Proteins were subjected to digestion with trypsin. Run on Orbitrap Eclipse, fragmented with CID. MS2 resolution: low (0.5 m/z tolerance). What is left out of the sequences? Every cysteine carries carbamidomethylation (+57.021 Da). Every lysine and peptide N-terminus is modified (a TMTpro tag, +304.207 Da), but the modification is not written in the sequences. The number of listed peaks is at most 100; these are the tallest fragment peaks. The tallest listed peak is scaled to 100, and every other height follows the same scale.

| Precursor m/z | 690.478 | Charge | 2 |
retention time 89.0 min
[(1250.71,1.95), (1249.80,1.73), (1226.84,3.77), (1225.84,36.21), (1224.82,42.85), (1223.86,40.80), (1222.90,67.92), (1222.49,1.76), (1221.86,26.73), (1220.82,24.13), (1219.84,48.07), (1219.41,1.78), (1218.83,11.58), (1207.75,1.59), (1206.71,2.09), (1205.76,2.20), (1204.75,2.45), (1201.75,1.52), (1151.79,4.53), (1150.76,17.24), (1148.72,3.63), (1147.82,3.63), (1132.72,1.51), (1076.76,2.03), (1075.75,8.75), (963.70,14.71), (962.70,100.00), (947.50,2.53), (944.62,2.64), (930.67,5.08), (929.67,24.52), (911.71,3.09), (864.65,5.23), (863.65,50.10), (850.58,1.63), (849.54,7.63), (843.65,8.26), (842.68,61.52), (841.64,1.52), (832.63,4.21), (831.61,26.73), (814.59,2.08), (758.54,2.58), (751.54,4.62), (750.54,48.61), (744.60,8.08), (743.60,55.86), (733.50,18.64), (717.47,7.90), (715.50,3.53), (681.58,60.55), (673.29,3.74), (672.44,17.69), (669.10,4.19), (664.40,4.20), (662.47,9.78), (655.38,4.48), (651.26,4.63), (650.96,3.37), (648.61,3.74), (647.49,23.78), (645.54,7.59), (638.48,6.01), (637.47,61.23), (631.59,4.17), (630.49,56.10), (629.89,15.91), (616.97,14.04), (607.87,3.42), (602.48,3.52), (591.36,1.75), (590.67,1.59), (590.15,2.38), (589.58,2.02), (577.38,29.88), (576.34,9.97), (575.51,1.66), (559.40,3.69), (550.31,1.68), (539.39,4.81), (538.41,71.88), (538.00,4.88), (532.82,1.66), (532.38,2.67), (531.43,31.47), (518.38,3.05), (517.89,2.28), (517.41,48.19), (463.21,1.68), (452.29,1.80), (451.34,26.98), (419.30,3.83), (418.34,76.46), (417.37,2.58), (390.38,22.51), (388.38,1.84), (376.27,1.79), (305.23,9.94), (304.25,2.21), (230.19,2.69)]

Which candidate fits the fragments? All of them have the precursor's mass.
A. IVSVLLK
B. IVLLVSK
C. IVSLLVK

B (IVLLVSK). Looking at matched b and y ions, we get 7 for A, 12 for B and 9 for C.

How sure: 0.99
Peak identities:
mz,ion
390.38,a1
418.34,b1
419.30,b1 13C
451.34,y1
452.29,y1 13C
517.41,b2
538.41,y2
539.39,y2 13C
602.48,a3
630.49,b3
631.59,b3 13C
637.47,y3
638.48,y3 13C
681.58,p-H2O^2
733.50,y4-NH3
743.60,b4
744.60,b4 13C
750.54,y4
751.54,y4 13C
842.68,b5
843.65,b5 13C
863.65,y5
864.65,y5 13C
911.71,b6-H2O
929.67,b6
930.67,b6 13C
944.62,y6-H2O
962.70,y6
963.70,y6 13C